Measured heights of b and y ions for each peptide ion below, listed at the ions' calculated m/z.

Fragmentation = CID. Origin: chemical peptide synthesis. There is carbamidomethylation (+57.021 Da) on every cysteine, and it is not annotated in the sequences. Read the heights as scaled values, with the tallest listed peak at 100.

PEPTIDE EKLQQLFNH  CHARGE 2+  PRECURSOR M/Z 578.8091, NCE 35
258.145	8	b(2)+
270.120	25	y(2)+
371.229	25	b(3)+
417.188	58	y(3)+
499.287	8	b(4)+
514.288	33	y(8)++
530.272	67	y(4)+
658.331	42	y(5)+
740.430	17	b(6)+
786.389	33	y(6)+
887.499	17	b(7)+
899.473	100	y(7)+
1001.541	42	b(8)+

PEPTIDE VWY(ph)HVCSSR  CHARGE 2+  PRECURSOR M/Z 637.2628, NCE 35
262.151	5	y(2)+
286.155	16	b(2)+
349.183	22	y(3)+
373.174	8	y(6)++
463.175	1	b(6)++
494.689	98	y(7)++
509.214	78	y(4)+
529.185	40	b(3)+
587.729	75	y(8)++
608.282	49	y(5)+
666.244	23	b(4)+
745.341	83	y(6)+
765.312	43	b(5)+
925.343	19	b(6)+
988.371	100	y(7)+
1012.375	5	b(7)+
1099.407	4	b(8)+
1174.450	4	y(8)+

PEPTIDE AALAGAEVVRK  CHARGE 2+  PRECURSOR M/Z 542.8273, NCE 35
256.166	26	b(3)+
303.214	10	y(2)+
327.203	9	b(4)+
351.219	2	y(6)++
379.730	14	y(7)++
384.224	7	b(5)+
402.282	14	y(3)+
415.248	49	y(8)++
455.261	7	b(6)+
469.775	2	b(10)++
471.790	86	y(9)++
501.351	23	y(4)+
507.309	16	y(10)++
584.304	5	b(7)+
630.393	41	y(5)+
683.372	10	b(8)+
701.430	27	y(6)+
758.452	100	y(7)+
782.441	3	b(9)+
829.489	51	y(8)+
938.542	10	b(10)+
942.573	8	y(9)+

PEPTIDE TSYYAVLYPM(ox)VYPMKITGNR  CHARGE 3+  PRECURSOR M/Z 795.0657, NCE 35
346.183	1	y(3)+
352.150	4	b(3)+
410.229	2	y(7)++
447.231	2	y(4)+
458.755	3	y(8)++
515.214	6	b(4)+
540.287	6	y(9)++
560.315	3	y(5)+
586.251	6	b(5)+
663.339	10	y(11)++
685.319	21	b(6)+
688.410	2	y(6)+
711.865	58	y(12)++
798.403	1	b(7)+
849.939	100	y(14)++
899.473	59	y(15)++
916.503	9	y(8)+
934.992	61	y(16)++
961.467	9	b(8)+
968.983	2	b(16)++
1016.523	29	y(17)++
1048.018	1	b(18)++
1058.519	2	b(9)+
1079.567	5	y(9)+
1098.055	16	y(18)++
1105.039	5	b(19)++
1141.571	3	y(19)++
1325.670	2	y(11)+

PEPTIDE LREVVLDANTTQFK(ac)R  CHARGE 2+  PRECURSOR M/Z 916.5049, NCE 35
270.192	1	b(2)+
399.235	1	b(3)+
492.293	1	y(3)+
498.303	2	b(4)+
597.372	4	b(5)+
620.352	2	y(4)+
710.456	6	b(6)+
721.399	4	y(5)+
822.447	2	y(6)+
825.483	99	b(7)+
859.963	3	y(14)++
896.520	3	b(8)+
936.490	3	y(7)+
1007.527	100	y(8)+
1010.563	2	b(9)+
1111.611	2	b(10)+
1122.554	13	y(9)+
1212.658	1	b(11)+
1235.638	11	y(10)+
1334.706	6	y(11)+
1340.717	5	b(12)+
1433.775	4	y(12)+
1487.785	4	b(13)+
1562.817	7	y(13)+
1657.891	6	b(14)+

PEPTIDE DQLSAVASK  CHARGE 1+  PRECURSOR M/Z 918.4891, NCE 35
305.182	20	y(3)+
357.177	19	b(3)+
404.250	45	y(4)+
444.209	12	b(4)+
475.287	25	y(5)+
515.246	22	b(5)+
562.320	48	y(6)+
614.314	56	b(6)+
675.404	37	y(7)+
685.352	57	b(7)+
772.384	32	b(8)+
803.462	100	y(8)+

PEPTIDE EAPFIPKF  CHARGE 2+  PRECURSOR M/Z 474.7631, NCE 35
166.086	10	y(1)+
201.087	3	b(2)+
294.181	2	y(2)+
374.723	63	y(6)++
391.234	100	y(3)+
392.224	21	b(7)++
410.242	1	y(7)++
504.318	6	y(4)+
558.292	4	b(5)+
651.386	2	y(5)+
748.439	9	y(6)+
783.440	4	b(7)+

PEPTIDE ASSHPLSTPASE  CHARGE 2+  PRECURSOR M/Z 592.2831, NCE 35
235.092	24	y(2)+
306.130	1	y(3)+
340.672	2	b(7)++
383.167	8	b(4)+
391.196	1	b(8)++
403.182	79	y(4)+
439.722	2	b(9)++
469.733	3	y(9)++
475.241	6	b(10)++
480.220	2	b(5)+
504.230	14	y(5)+
513.249	3	y(10)++
518.757	62	b(11)++
556.765	10	y(11)++
680.336	16	b(7)+
781.384	100	b(8)+
801.399	15	y(8)+
878.437	2	b(9)+
938.458	1	y(9)+
949.474	54	b(10)+
1036.506	23	b(11)+

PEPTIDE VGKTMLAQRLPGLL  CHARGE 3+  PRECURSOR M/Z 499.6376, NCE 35
245.186	3	y(2)+
351.204	3	b(7)++
399.260	21	y(4)+
415.234	1	b(8)++
434.274	10	y(8)++
490.816	1	y(9)++
493.284	3	b(9)++
512.344	1	y(5)+
549.826	28	b(10)++
598.353	4	b(11)++
626.863	37	b(12)++
630.364	1	b(6)+
668.445	4	y(6)+
670.908	1	y(12)++
683.405	100	b(13)++
699.419	6	y(13)++
701.401	3	b(7)+
796.504	4	y(7)+
867.541	1	y(8)+

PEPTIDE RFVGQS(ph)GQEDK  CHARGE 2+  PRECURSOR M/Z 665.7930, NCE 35
262.140	48	y(2)+
288.635	1	y(5)++
304.177	31	b(2)+
372.134	1	y(6)++
378.165	1	b(6)++
391.182	17	y(3)+
403.245	54	b(3)+
406.676	2	b(7)++
436.163	3	y(7)++
460.267	19	b(4)+
470.705	3	b(8)++
514.208	2	y(9)++
519.241	18	y(4)+
535.227	10	b(9)++
576.262	100	y(5)+
587.742	14	y(10)++
588.325	58	b(5)+
592.740	10	b(10)++
743.261	19	y(6)+
755.324	6	b(6)+
812.345	25	b(7)+
871.319	5	y(7)+
928.341	33	y(8)+
940.404	20	b(8)+
1027.409	20	y(9)+
1069.446	46	b(9)+
1174.478	2	y(10)+
1184.473	37	b(10)+

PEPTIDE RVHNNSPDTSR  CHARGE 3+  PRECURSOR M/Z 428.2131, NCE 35
175.119	1	y(1)+
197.121	1	b(3)++
239.616	1	y(4)++
254.143	9	b(4)++
262.151	3	y(2)+
288.143	29	y(5)++
311.164	39	b(5)++
331.659	19	y(6)++
354.680	100	b(6)++
363.199	12	y(3)+
388.680	15	y(7)++
393.236	15	b(3)+
445.702	11	y(8)++
460.720	11	b(8)++
478.226	9	y(4)+
507.279	3	b(4)+
575.278	87	y(5)+
621.322	4	b(5)+
662.310	17	y(6)+
708.354	9	b(6)+
776.353	3	y(7)+

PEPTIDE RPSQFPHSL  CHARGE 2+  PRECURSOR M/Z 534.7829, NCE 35
219.134	5	y(2)+
235.130	10	b(4)++
254.161	5	b(2)+
356.193	5	y(3)+
357.190	10	b(6)++
425.720	97	b(7)++
453.246	15	y(4)+
469.252	100	b(4)+
600.314	3	y(5)+
616.320	54	b(5)+
713.373	8	b(6)+
815.405	3	y(7)+
850.432	15	b(7)+
912.457	3	y(8)+

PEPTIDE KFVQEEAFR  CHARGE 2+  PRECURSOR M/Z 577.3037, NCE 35
175.119	3	y(1)+
276.171	10	b(2)+
322.187	7	y(2)+
375.239	10	b(3)+
381.195	3	b(6)++
390.188	3	y(6)++
393.224	21	y(3)+
439.722	2	y(7)++
490.248	1	b(8)++
503.298	3	b(4)+
513.256	4	y(8)++
522.267	25	y(4)+
632.340	4	b(5)+
651.310	37	y(5)+
761.383	15	b(6)+
779.368	61	y(6)+
832.420	5	b(7)+
878.437	100	y(7)+
979.488	7	b(8)+
1025.505	89	y(8)+

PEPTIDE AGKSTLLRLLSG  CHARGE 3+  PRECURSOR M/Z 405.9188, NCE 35
163.071	10	y(2)+
257.161	1	b(3)+
279.666	3	b(6)++
329.716	2	y(6)++
336.208	2	b(7)++
389.239	2	y(4)+
414.259	2	b(8)++
470.801	3	b(9)++
527.343	100	b(10)++
545.341	2	y(5)+
558.325	2	b(6)+
570.859	19	b(11)++
658.425	3	y(6)+